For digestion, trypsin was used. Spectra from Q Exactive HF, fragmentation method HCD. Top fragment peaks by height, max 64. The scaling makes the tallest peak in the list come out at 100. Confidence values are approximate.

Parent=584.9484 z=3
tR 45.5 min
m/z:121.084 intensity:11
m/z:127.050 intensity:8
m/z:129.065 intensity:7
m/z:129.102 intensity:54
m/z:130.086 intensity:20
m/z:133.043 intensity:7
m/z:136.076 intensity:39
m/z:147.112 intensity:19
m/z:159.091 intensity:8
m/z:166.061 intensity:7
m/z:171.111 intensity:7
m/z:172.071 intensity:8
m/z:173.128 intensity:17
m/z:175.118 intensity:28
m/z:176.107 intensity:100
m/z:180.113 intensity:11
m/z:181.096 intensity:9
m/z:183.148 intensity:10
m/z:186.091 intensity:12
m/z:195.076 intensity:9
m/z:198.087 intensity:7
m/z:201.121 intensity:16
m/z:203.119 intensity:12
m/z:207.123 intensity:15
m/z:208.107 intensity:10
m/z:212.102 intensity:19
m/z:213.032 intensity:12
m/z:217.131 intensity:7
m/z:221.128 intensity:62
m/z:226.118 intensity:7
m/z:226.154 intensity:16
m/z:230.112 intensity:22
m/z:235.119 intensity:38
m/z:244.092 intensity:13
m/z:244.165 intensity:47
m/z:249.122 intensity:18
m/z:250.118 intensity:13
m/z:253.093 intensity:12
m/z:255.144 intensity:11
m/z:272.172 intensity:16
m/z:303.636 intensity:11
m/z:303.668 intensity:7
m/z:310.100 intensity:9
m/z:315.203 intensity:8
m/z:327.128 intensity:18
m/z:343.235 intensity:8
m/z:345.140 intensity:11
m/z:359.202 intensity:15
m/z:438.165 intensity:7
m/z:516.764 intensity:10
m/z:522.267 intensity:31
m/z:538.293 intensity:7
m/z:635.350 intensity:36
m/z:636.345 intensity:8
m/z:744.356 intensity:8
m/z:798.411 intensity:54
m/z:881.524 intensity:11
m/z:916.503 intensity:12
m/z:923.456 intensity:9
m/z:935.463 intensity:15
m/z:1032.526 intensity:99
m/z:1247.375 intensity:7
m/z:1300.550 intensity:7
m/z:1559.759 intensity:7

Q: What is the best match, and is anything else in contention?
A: FTQDTQPHYIYSPR, probability 99%

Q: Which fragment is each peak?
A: 136.08 = immonium Y; 175.12 = y1; 221.13 = a2; 249.12 = b2; 255.14 = y2-NH3; 272.17 = y2; 327.13 = int TQD-H2O; 345.14 = int TQD; 359.20 = y3; 516.76 = y8++; 522.27 = y4; 635.35 = y5; 744.36 = y12-NH3++; 798.41 = y6; 935.46 = y7; 1032.53 = y8